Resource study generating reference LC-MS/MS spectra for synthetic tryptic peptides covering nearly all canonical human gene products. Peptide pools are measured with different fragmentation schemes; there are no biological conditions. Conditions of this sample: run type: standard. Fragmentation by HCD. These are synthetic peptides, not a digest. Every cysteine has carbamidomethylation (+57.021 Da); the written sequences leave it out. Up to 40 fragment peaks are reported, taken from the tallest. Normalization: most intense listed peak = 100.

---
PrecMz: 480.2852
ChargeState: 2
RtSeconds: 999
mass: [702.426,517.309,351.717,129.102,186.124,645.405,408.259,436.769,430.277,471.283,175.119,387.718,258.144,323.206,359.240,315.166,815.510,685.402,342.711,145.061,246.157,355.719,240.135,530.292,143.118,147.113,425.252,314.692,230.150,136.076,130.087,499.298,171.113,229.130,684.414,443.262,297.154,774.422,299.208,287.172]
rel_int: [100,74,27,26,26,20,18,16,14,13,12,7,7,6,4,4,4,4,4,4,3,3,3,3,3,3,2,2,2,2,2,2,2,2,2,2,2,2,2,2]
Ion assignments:
mz,ion
143.118,GI-CO internal
145.061,b2+
171.113,GI internal
175.119,y1+
186.124,GK internal
229.130,y2-NH3+
230.150,a3+
240.135,b3-H2O+
246.157,y2+
258.144,b3+
287.172,a4+
297.154,b4-H2O+
299.208,IGK internal
314.692,y6-NH3++
315.166,b4+
323.206,y6++
342.711,y7-H2O++
351.717,y7++
359.240,y3+
408.259,y8++
425.252,b5-H2O+
430.277,y4+
436.769,y9++
443.262,b5+
471.283,prec-H2O++
499.298,y5-H2O+
517.309,y5+
530.292,b6+
645.405,y6+
684.414,y7-H2O+
685.402,y7-NH3+
702.426,y7+
815.510,y8+
Putative peptide: SGIGKSALAR
Confidence: 99%
PTMs: none | Elemental formula: C40H74N14O13 | Error: -0.1 ppm | Explained intensity: 90% | Bond coverage: 9 of 9